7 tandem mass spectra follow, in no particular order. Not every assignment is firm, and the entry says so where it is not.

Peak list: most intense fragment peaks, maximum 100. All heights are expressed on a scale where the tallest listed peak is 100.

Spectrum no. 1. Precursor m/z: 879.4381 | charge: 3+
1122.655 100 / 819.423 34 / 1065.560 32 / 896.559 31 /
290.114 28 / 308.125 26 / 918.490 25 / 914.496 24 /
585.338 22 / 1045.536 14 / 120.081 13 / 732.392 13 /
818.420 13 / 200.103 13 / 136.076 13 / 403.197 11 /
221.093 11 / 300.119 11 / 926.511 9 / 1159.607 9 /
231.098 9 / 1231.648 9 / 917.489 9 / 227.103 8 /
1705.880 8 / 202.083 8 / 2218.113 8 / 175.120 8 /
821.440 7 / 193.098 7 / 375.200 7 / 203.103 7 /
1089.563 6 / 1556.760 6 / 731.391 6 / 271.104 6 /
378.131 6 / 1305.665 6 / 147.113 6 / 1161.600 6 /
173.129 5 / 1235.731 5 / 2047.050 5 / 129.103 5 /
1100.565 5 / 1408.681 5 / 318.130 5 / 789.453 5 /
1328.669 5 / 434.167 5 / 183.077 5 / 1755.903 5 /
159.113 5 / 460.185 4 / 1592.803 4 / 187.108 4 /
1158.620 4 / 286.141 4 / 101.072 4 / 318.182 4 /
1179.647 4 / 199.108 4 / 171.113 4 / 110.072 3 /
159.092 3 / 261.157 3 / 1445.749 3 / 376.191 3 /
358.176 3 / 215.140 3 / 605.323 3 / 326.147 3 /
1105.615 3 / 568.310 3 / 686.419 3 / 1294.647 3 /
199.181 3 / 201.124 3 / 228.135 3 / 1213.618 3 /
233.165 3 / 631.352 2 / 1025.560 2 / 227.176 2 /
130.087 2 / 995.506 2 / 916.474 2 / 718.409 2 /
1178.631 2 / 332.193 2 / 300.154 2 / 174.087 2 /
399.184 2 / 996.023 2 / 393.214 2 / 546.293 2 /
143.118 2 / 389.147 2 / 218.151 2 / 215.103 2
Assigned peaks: [(136.076, "imm Y"), (300.119, "b3-H2O"), (926.511, "y8"), (1159.607, "y22^2+"), (231.098, "b2"), (1231.648, "y11"), (1705.880, "y15"), (175.120, "y1"), (203.103, "a2"), (1089.563, "y9"), (2047.050, "y19"), (318.130, "b3"), (789.453, "y7"), (1592.803, "y14"), (101.072, "imm Q"), (110.072, "imm H"), (1445.749, "y13"), (605.323, "y5"), (1213.618, "y11-H2O"), (995.506, "y18^2+"), (718.409, "y6"), (399.184, "b4-H2O")]
Peptide candidates:
1) TESVGN(+0.98)GGQVLM(+15.99)TLAAYHALSTLER as its M+1 isotope (prob. 0.80)
2) TESVGNGGQ(+0.98)VLM(+15.99)TLAAYHALSTLER as its M+1 isotope (prob. 0.10)
Protein: adenylate cyclase (Tb04.3I12.1040, Q583D2); Location: 1015-1039

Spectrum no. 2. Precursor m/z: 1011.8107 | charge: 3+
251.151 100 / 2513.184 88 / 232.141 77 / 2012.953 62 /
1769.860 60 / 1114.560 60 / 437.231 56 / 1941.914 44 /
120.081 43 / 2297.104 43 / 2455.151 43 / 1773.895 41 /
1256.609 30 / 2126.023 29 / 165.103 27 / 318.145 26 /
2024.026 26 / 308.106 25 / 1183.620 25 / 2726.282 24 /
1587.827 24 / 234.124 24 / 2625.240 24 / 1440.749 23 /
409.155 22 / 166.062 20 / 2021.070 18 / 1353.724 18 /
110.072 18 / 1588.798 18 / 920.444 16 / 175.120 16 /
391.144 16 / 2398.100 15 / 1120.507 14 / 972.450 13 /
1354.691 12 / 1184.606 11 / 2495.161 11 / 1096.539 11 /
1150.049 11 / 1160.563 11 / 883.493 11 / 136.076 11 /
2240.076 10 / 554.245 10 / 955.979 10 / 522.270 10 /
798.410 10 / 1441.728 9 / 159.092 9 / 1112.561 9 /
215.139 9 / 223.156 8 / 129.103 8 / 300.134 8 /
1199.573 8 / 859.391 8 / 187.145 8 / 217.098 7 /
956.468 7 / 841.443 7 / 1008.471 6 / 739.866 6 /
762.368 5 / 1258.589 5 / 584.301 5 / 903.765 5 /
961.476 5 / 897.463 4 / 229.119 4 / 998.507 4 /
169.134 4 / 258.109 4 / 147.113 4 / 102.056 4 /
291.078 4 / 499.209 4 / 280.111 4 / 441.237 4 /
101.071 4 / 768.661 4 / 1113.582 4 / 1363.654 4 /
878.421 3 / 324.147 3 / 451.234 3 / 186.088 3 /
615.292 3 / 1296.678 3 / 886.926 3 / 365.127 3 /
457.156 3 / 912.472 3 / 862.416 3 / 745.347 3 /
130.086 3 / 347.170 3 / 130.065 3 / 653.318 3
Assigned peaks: [(232.141, "y2"), (2012.953, "y19"), (1769.860, "y16"), (1114.560, "y11"), (1941.914, "y18"), (120.081, "imm F"), (2297.104, "y22"), (2455.151, "y24"), (1256.609, "y25^2+"), (2126.023, "y20"), (308.106, "b2"), (2726.282, "y27"), (2625.240, "y26"), (409.155, "b3"), (175.120, "y1"), (391.144, "b3-H2O"), (2495.161, "y25-NH3"), (1096.539, "y11-H2O"), (2240.076, "y21"), (215.139, "int. TL"), (1199.573, "y23^2+"), (859.391, "y9"), (187.145, "int. TL-CO"), (762.368, "y14^2+"), (280.111, "a2"), (1363.654, "y27^2+"), (324.147, "y7-H2O^2+"), (615.292, "y12^2+"), (347.170, "y3")]
Peptide candidates:
1) FC(+57.02)TLGGTGNLAGDFVFFDVRPPSSGSN(+0.98)GR (prob. 0.99)
Monoisotopic mass: 3032.4087 Da; Protein: Translation initiation factor beta propellor-like domain-containing protein (Tb05.6E7.90, Q57UC1); Location: 359-387; Stretches of unproven order: F1-C2, G12-D13, F14-V15, V19-R20, P21-S26

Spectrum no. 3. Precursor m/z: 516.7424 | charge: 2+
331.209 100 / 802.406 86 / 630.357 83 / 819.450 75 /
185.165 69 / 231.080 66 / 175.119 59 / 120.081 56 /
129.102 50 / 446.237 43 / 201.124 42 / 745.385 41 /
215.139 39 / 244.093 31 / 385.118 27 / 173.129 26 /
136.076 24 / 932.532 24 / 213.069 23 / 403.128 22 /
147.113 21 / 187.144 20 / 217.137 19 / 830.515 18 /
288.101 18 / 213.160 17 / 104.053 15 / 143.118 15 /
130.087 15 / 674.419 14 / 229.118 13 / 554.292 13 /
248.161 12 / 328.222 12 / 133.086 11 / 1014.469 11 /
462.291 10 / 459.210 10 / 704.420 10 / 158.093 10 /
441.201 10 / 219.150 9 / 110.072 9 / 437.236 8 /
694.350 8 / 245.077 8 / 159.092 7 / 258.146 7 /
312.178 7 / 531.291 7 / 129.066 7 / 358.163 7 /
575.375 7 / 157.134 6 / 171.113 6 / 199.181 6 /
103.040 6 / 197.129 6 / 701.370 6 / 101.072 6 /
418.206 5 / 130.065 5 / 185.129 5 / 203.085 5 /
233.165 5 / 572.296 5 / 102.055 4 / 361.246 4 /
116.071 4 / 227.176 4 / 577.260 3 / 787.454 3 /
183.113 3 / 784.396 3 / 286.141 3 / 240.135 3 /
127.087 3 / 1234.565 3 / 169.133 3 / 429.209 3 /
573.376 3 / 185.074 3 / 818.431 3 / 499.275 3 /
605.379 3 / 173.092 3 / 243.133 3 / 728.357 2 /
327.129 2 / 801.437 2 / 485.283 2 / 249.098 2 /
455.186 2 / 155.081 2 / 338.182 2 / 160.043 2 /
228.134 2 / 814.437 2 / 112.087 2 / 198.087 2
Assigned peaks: [(331.209, "y3"), (802.406, "y8"), (630.357, "y6"), (231.080, "b2"), (175.119, "y1"), (446.237, "y4"), (745.385, "y7"), (244.093, "int. AGD"), (385.118, "b4-H2O"), (213.069, "b2-H2O"), (403.128, "b4"), (288.101, "b3"), (104.053, "imm M"), (158.093, "y1-NH3"), (203.085, "a2"), (784.396, "y8-H2O"), (286.141, "int. GDL"), (429.209, "y4-NH3"), (728.357, "y7-NH3"), (160.043, "b1"), (112.087, "imm R-NH3")]
Peptide candidates:
1) (+27.99)-MAGDLADGVR (prob. 0.65)

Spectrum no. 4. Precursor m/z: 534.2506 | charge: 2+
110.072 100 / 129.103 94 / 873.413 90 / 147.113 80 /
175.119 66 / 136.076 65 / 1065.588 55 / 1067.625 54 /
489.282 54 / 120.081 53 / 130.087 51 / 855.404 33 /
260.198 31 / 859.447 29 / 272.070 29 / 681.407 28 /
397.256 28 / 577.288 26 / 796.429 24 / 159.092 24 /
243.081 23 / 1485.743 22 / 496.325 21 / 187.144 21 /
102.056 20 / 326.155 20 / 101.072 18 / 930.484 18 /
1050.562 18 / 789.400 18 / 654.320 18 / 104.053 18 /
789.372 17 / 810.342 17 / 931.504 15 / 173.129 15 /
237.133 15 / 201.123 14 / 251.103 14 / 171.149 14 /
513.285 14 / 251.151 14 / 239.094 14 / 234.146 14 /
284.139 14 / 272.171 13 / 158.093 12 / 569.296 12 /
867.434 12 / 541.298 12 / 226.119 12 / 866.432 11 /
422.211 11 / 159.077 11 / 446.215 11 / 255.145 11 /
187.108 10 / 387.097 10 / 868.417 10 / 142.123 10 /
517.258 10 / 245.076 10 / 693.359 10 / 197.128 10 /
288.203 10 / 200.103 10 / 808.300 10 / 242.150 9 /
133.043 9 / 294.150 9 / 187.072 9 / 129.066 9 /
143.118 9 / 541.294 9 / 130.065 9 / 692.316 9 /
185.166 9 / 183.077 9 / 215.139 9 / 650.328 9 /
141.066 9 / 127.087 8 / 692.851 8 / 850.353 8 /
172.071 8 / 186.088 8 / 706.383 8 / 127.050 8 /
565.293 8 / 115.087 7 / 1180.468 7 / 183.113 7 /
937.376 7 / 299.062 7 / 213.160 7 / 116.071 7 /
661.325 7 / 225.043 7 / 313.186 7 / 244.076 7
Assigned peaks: [(110.072, "imm H"), (129.103, "y1-H2O"), (147.113, "y1"), (130.087, "y1-NH3"), (260.198, "y2"), (272.070, "b3"), (681.407, "y6"), (397.256, "y3"), (796.429, "y7"), (496.325, "y4"), (101.072, "imm Q"), (387.097, "b4"), (808.300, "b8"), (244.076, "a3")]
Peptide candidates:
1) C(+39.99)GADGQVHLK (prob. 0.70)

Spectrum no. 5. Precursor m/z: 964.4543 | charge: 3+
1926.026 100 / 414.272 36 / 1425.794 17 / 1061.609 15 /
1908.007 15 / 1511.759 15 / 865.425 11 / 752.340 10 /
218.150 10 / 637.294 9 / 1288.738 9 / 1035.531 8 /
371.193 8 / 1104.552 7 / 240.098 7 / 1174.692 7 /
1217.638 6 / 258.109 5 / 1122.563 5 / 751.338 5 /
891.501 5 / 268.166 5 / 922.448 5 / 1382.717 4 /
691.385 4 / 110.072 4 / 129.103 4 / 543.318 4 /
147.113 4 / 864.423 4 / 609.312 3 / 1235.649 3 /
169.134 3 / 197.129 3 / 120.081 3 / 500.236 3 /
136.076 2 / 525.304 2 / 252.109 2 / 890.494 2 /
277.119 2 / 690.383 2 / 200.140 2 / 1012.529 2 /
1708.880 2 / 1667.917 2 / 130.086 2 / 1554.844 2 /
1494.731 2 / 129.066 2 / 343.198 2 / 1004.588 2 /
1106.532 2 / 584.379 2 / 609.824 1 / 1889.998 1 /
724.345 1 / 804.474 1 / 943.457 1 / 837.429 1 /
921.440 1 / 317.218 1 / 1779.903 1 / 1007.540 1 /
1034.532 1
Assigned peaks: no ion series assigned
Peptide candidates: none found

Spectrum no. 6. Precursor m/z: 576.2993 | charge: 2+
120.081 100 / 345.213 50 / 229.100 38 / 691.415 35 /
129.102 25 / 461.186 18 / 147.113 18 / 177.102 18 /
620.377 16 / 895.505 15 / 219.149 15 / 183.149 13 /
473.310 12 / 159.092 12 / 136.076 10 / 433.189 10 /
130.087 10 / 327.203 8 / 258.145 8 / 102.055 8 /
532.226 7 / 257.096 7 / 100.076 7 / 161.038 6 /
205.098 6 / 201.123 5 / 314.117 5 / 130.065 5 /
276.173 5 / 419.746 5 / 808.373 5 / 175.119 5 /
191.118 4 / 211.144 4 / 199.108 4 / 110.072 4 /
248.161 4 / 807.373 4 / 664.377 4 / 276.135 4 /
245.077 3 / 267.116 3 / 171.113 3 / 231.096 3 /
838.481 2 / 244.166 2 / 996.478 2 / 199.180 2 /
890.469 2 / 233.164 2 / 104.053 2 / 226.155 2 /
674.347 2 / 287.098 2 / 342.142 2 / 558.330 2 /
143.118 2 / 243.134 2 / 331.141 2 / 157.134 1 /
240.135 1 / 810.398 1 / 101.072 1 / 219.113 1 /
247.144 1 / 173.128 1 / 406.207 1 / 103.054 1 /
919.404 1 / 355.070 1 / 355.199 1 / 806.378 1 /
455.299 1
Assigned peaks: [(120.081, "imm F"), (345.213, "y3"), (229.100, "a2"), (691.415, "y6"), (129.102, "y1-H2O"), (461.186, "b4"), (147.113, "y1"), (177.102, "int. GF-CO"), (620.377, "y5"), (895.505, "y8"), (473.310, "y4"), (433.189, "a4"), (130.087, "y1-NH3"), (327.203, "y3-H2O"), (532.226, "b5"), (257.096, "b2"), (205.098, "int. GF"), (314.117, "b3"), (276.173, "int. FK"), (419.746, "y7^2+"), (191.118, "int. FA-CO"), (199.108, "int. PT"), (248.161, "y2"), (276.135, "int. GFA"), (171.113, "int. IG"), (838.481, "y7"), (226.155, "int. KP"), (143.118, "int. IG-CO"), (219.113, "int. FA"), (455.299, "y4-H2O")]
Peptide candidates:
1) C(+39.99)IGFAFKPTK (prob. 0.75)

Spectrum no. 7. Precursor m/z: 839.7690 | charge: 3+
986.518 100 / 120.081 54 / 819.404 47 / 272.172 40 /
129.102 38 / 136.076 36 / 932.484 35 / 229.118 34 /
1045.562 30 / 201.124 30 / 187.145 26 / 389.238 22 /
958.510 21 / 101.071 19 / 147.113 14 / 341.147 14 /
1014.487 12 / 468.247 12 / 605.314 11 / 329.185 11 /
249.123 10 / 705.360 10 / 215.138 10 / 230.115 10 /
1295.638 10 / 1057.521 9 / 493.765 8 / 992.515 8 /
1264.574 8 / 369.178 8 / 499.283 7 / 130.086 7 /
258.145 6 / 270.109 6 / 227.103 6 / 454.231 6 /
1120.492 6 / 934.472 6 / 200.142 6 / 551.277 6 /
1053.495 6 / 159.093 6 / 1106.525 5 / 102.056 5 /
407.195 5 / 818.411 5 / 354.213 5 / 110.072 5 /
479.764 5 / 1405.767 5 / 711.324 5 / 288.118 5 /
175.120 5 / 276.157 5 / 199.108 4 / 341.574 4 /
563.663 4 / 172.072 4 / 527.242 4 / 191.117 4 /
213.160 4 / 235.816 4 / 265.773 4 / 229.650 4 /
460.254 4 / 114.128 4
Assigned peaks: [(819.404, "y7"), (129.102, "y1-H2O"), (932.484, "y8"), (1045.562, "y9"), (187.145, "a2"), (389.238, "y3"), (101.071, "imm Q"), (147.113, "y1"), (1014.487, "b11"), (705.360, "y6"), (215.138, "b2"), (369.178, "b4-NH3"), (499.283, "b5"), (130.086, "y1-NH3"), (258.145, "y2-H2O"), (102.056, "imm E"), (276.157, "y2")]
Peptide candidates:
1) TIGNIASGNDAQTQVIINC(+57.02)GVLEK as its M+2 isotope (prob. 0.90)
Monoisotopic mass: 2514.2748 Da; Protein: Importin subunit alpha (Tb06.5F5.40, Q583S0); Location: 317-340; Stretches of unproven order: T1-I2, G3-I5, A6-A11, Q12-V15, C19-V21

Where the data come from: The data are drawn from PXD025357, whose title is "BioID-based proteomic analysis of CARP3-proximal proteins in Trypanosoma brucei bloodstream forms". The specimen is from Trypanosoma brucei. Enzymatic digestion was performed using trypsin. Mass spectrometer: Q Exactive. The software merged each recognised isotope cluster into one peak at charge 1.